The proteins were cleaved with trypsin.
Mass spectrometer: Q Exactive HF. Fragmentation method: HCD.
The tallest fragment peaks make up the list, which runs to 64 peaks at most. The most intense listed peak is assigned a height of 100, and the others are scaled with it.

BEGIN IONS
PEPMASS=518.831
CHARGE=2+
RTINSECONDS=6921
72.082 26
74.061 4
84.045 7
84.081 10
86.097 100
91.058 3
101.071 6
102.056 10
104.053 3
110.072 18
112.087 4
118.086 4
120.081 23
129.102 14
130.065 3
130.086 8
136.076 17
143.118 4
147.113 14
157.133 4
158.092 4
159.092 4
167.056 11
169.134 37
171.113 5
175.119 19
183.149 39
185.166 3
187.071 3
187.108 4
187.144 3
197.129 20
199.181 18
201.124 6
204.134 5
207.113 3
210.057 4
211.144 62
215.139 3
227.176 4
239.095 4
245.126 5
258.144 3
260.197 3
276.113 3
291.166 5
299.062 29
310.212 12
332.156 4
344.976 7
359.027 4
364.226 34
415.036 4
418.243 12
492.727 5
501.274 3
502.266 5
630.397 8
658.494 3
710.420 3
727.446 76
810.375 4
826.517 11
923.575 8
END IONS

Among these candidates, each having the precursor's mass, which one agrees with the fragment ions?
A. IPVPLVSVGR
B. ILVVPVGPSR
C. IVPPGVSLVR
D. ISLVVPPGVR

Answer: A
Match counts for b and y ions: 9 for A, 3 for B, 6 for C and 3 for D.

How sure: very strong, 99%
Peak labels: {"V immonium": 72.082, "L/I immonium": 86.097, "R-NH3 immonium": 112.087, "y1-NH3": 158.092, "internal PV-CO": 169.134, "y1": 175.119, "a2": 183.149, "internal VS": 187.108, "internal PV": 197.129, "b2": 211.144, "b3": 310.212, "y7++": 364.226, "y4": 418.243, "y6": 630.397, "y7-NH3": 710.420, "y7": 727.446, "y8": 826.517, "y9": 923.575}